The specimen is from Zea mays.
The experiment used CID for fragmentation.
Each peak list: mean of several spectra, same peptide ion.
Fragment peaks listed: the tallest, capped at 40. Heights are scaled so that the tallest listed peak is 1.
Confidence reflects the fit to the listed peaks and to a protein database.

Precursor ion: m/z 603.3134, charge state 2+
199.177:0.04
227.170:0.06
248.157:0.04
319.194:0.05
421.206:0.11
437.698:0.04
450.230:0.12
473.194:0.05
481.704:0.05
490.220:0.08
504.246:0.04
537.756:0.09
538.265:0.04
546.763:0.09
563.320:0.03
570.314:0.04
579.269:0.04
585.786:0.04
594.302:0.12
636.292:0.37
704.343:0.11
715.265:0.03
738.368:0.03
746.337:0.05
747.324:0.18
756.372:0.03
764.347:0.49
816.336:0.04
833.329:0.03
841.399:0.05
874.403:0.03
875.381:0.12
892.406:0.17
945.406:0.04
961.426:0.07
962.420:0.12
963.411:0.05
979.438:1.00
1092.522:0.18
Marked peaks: 248.157 = y2, 319.194 = y3, 450.230 = y4, 579.269 = y5, 636.292 = y6, 764.347 = y7, 892.406 = y8, 979.438 = y9, 490.220 = y9++, 1092.522 = y10, 546.763 = y10++, 227.170 = b2, 570.314 = b5, 756.372 = b7, 746.337 = y7-H2O, 747.324 = y7-NH3, 874.403 = y8-H2O, 875.381 = y8-NH3, 437.698 = y8-H2O++, 961.426 = y9-H2O, 962.420 = y9-NH3, 481.704 = y9-NH3++, 537.756 = y10-H2O++, 738.368 = b7-H2O, 199.177 = a2, 594.302 = parent-H2O++, 538.265 = y10-H2O++ 13C, 963.411 = y9-NH3 13C
Suggested sequence: ILSQQGEMATK
ID confidence: 0.99
Theoretical neutral mass: 1204.6122 Da | Share of listed intensity explained: 87% | Bond coverage: 9 of 10